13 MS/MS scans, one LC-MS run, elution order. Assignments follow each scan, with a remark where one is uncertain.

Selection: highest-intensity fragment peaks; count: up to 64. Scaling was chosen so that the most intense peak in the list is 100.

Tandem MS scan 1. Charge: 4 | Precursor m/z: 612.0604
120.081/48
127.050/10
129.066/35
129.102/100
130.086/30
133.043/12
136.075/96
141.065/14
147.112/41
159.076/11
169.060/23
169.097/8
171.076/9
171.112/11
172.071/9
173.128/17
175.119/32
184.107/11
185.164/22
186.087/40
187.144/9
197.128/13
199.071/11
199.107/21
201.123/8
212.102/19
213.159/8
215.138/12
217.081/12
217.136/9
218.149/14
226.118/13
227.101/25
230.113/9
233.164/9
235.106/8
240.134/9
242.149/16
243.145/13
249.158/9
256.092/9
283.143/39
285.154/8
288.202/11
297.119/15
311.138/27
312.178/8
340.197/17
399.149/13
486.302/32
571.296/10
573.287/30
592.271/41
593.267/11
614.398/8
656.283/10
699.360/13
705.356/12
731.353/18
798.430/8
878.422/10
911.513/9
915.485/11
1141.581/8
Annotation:
y1-H2O 129.102
immonium Y 136.075
y1 147.112
b5 592.271
y4 486.302
y1-NH3 130.086
int. KPN 340.197
int. PEGD 399.149
b2-NH3 226.118
b2 243.145
b6 705.356
y8 915.485
y10(2+) 571.296
int. PEGDEK 656.283
int. IGN 285.154
y5 614.398
y10 1141.581
Peptide: KNEGYLQGQIGNPEGDEKPNKK via the M+2 peak - 85%
Monoisotopic mass: 2442.2139 Da
Share of listed intensity explained: 38%
Bond coverage: 8 of 21

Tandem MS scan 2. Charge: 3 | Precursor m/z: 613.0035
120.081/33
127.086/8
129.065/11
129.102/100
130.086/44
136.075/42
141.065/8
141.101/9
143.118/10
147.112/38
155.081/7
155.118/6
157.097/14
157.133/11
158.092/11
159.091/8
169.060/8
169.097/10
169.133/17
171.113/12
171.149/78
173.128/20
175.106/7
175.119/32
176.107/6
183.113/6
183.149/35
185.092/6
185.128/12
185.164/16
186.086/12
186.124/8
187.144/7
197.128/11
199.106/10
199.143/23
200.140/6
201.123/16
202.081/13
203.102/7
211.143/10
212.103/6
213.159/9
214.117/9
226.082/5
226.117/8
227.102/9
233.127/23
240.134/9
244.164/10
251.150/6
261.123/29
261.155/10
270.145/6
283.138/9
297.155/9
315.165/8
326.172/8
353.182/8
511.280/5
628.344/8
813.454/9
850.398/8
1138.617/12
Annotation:
y1-H2O 129.102
a2 171.149
y1-NH3 130.086
y1 147.112
b2 199.143
y11 1138.617
y2 261.155
int. NSL-H2O 297.155
int. GQP 283.138
y8 813.454
int. NSL 315.165
y6 628.344
int. PID 326.172
Peptide: VVNSLGQPIDGKGPVNNK via the M+1 peak - 80%

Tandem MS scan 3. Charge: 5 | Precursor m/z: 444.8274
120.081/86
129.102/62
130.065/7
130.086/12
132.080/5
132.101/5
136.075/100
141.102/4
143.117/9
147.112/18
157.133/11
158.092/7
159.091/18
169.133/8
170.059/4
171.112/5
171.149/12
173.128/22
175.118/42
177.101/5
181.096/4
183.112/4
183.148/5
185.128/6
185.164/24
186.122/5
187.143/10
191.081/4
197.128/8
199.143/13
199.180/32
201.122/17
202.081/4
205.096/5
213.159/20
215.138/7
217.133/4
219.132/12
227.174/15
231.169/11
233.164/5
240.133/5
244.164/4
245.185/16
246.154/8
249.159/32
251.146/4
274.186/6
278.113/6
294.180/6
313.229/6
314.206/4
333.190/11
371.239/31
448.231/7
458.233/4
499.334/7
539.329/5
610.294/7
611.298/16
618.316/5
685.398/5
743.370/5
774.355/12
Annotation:
immonium Y 136.075
immonium F 120.081
y1 175.118
a2 249.159
y3 371.239
y4 499.334
int. YQR 448.231
y1-NH3 158.092
y2 274.186
y3(2+) 186.122
y6 685.398
Peptide: IYQRPFGGHMSNFGEKPVR - 75%

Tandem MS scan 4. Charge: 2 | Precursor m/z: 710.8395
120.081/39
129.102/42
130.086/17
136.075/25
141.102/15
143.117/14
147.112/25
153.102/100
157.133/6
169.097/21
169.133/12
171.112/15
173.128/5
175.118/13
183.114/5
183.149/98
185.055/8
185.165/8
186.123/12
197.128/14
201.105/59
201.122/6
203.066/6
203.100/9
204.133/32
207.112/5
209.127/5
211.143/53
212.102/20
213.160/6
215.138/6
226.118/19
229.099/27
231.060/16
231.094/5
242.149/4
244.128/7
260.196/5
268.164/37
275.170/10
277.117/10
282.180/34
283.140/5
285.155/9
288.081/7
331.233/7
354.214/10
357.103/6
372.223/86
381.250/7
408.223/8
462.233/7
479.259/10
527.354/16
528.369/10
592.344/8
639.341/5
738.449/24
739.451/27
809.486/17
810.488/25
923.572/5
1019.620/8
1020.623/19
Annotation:
y4 372.223
y1-H2O 129.102
immonium F 120.081
int. VPA 268.164
y2 204.133
y1 147.112
int. PAG 226.118
y1-NH3 130.086
b2 231.060
y2-H2O 186.123
y3 275.170
y4-H2O 354.214
int. QGV 285.155
b3 288.081
b4-H2O 357.103
a2 203.066
y7-NH3 639.341
Peptide: DDGSFEIQGVPAGK via the M+1 peak - 90%
Monoisotopic mass: 1418.6678 Da
Share of listed intensity explained: 31%
Bond coverage: 6 of 13

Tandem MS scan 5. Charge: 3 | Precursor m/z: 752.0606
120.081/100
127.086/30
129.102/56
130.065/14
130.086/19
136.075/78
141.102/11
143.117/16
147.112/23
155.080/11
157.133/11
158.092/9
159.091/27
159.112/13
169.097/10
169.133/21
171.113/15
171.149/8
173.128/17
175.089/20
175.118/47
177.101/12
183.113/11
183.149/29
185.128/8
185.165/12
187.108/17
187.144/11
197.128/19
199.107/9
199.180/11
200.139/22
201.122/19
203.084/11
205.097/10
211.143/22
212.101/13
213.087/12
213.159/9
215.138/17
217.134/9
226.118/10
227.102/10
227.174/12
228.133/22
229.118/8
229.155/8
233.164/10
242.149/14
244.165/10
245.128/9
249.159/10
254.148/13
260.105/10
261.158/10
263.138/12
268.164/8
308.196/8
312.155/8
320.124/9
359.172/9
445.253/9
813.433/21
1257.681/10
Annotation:
immonium F 120.081
immonium Y 136.075
y1 175.118
y7 813.433
a2 175.089
b2 203.084
b3 260.105
y11 1257.681
y1-NH3 158.092
int. PPIH 445.253
int. GFD 320.124
int. LPP 308.196
int. PIG 268.164
Peptide: AMGFDVVYLPPIHPIGHSFR via the M+1 peak - 30%

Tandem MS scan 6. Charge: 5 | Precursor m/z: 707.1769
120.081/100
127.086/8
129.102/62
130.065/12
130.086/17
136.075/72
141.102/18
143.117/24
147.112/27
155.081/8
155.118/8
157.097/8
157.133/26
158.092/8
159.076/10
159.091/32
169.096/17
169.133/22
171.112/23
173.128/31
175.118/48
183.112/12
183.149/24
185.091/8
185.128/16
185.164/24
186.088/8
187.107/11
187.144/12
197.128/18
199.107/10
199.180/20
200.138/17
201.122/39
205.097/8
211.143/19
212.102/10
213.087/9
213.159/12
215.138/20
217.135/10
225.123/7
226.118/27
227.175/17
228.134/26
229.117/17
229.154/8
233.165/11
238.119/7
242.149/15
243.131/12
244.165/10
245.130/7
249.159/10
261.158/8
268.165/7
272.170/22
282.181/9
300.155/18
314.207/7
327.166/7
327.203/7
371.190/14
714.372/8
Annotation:
immonium Y 136.075
y1-H2O 129.102
y1 147.112
b3 228.134
a2 143.117
b2 171.112
a3 200.138
y1-NH3 130.086
int. AGL 242.149
y2 244.165
int. IPA 282.181
y7 714.372
b4 327.203
int. PASA 327.166
int. GLP 268.165
Peptide: VAGVVGHLNSGTTIPASAIYNQAGLPQISPSATNPK via the M+1 peak - 35%

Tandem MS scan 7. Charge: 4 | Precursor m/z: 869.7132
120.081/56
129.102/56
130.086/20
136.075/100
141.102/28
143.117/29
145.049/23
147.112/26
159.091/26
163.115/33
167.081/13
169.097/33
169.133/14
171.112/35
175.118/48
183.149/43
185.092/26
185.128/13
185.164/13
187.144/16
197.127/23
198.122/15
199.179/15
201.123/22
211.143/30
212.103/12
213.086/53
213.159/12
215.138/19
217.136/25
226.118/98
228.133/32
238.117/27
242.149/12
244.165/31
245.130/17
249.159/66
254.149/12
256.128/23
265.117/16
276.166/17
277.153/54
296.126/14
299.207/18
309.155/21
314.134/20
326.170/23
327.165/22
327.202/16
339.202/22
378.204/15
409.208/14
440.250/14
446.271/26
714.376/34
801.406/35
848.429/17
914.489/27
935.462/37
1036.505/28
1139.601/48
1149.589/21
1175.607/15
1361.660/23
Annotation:
immonium Y 136.075
a2 129.102
y11 1139.601
y8 801.406
y7 714.376
y2 244.165
int. PAS-H2O 238.117
y9 914.489
y1 147.112
int. PAS 256.128
int. LPQ 339.202
y1-NH3 130.086
int. AGL 242.149
Peptide: VGVVGHLNSGTTIPASSIYNQAGLPQISPSATNPK - 60%

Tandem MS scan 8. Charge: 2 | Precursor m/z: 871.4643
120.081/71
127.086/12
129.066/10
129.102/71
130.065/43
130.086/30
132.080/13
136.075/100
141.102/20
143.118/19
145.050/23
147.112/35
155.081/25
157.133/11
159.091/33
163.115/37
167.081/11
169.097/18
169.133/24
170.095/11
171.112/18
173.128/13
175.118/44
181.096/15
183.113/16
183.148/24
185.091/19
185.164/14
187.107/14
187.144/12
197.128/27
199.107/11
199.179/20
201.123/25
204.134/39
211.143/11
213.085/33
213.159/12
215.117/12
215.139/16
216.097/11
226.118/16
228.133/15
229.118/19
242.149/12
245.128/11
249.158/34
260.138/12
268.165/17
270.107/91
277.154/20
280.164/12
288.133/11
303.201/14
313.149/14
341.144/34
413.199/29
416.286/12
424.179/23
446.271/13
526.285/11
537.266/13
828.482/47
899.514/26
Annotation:
y1-H2O 129.102
y8 828.482
y2 204.134
y1 147.112
immonium W 159.091
y1-NH3 130.086
y9 899.514
y3 303.201
y2-NH3 187.107
y4 416.286
a2 260.138
b2 288.133
Peptide: WTPGDATLAPSLDLVGK via the M+1 peak - 90%
Monoisotopic mass: 1739.9094 Da
Share of listed intensity explained: 22%
Bond coverage: 7 of 16

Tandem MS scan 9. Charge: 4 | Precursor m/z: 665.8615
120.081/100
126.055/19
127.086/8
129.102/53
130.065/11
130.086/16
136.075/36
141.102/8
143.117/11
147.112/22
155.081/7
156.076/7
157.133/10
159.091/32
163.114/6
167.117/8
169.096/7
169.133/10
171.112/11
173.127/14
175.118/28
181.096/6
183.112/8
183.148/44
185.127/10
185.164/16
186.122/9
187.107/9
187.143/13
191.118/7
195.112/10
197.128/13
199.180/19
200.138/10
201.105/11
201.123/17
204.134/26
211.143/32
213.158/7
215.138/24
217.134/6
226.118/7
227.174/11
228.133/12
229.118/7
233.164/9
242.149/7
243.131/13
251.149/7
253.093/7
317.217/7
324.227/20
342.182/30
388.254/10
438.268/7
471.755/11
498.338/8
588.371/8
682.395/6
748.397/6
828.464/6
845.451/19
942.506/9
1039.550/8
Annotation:
immonium F 120.081
y1-H2O 129.102
b3 342.182
y2 204.134
y1 147.112
int. PIL 324.227
y8 845.451
y1-NH3 130.086
y9(2+) 471.755
a2 201.105
y4 388.254
y9 942.506
y2-H2O 186.122
y2-NH3 187.107
y10 1039.550
y6 588.371
y3 317.217
int. PILN 438.268
int. ALG 242.149
b6 682.395
y7 748.397
Peptide: MPILNIFAEKDHIVPPPC(cam)TVALGK - 90%
Monoisotopic mass: 2659.4230 Da
Share of listed intensity explained: 41%
Bond coverage: 11 of 23

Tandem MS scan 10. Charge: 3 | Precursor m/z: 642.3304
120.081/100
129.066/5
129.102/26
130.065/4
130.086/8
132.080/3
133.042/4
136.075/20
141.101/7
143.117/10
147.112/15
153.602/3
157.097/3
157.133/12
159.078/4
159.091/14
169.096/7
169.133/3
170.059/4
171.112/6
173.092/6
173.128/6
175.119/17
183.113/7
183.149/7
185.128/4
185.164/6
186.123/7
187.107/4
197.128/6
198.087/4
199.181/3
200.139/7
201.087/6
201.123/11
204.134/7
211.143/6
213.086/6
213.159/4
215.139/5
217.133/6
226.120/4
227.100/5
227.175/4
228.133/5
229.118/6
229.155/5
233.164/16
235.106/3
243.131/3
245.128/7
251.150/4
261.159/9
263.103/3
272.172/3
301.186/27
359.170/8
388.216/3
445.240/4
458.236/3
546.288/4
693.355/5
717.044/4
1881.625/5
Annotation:
immonium F 120.081
y3 301.186
y1-H2O 129.102
a2 233.164
y1 147.112
b2 261.159
y1-NH3 130.086
int. PFN 359.170
y2 204.134
y2-H2O 186.123
y7 693.355
y5 445.240
y2-NH3 187.107
y6 546.288
b4-H2O 458.236
y4 388.216
Peptide: FLSQPFNVAEVFTGSPGK - 90%
Monoisotopic mass: 1923.9731 Da
Share of listed intensity explained: 46%
Bond coverage: 8 of 17

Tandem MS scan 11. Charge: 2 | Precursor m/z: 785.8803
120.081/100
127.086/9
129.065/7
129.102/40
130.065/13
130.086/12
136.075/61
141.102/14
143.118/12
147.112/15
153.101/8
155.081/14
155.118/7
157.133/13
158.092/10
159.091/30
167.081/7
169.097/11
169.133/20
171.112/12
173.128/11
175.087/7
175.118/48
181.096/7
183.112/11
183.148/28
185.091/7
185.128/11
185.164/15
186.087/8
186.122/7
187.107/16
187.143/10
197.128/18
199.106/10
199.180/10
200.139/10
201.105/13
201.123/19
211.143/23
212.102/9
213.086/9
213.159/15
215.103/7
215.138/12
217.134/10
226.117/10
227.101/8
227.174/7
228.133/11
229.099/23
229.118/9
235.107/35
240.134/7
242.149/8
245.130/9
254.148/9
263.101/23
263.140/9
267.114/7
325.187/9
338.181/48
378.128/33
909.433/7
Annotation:
immonium F 120.081
immonium Y 136.075
y1 175.118
y2 338.181
a2 235.107
b3 378.128
b2 263.101
y1-NH3 158.092
y8 909.433
Peptide: DFDVLANALASDYR via the M+1 peak - 35%

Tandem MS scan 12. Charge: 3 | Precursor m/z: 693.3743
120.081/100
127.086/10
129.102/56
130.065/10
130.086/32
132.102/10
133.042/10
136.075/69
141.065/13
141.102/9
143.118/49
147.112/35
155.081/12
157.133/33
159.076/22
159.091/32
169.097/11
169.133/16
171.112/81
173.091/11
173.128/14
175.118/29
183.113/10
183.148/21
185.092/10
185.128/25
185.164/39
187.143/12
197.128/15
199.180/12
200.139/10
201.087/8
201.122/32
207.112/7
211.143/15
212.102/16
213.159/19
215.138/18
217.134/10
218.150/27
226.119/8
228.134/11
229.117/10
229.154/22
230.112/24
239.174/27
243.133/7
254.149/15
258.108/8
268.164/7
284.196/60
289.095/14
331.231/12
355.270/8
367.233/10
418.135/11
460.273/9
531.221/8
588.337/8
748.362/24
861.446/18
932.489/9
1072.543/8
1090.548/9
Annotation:
b2 171.112
b3 284.196
y1-H2O 129.102
a2 143.118
y1 147.112
y2-NH3 201.122
y1-NH3 130.086
y2 218.150
y6 748.362
int. TGA 230.112
y7 861.446
int. TGA-H2O 212.102
y3 331.231
int. C(cam)QE 418.135
int. GGI 228.134
immonium C(cam) 133.042
y2-H2O 200.139
y8 932.489
y10 1090.548
y4 460.273
int. IC(cam)QE 531.221
y5 588.337
y10-H2O 1072.543
Peptide: VALVTGAM(ox)GGIGTAIC(cam)QELAK via the M+2 peak - 45%; alternatively VALVTGAM(ox)GGLGTAIC(cam)QELAK via the M+2 peak - 45%
The I/L forms fit the peaks equally well.

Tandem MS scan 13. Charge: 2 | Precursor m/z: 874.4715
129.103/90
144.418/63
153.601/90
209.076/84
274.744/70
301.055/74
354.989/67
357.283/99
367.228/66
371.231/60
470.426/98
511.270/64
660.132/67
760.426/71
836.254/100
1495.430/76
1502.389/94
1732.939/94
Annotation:
a2 129.103
y7 760.426
b4 371.231
Peptide: VGTLTRAQC(cam)EAIATQK via the M+1 peak - 45%

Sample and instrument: Sample details: organism: wastewater treatment plant microbial community; extract: total protein, tryptic peptides. Proteolysis: trypsin. Tandem mass spectra were obtained on Q Exactive Plus by means of HCD fragmentation.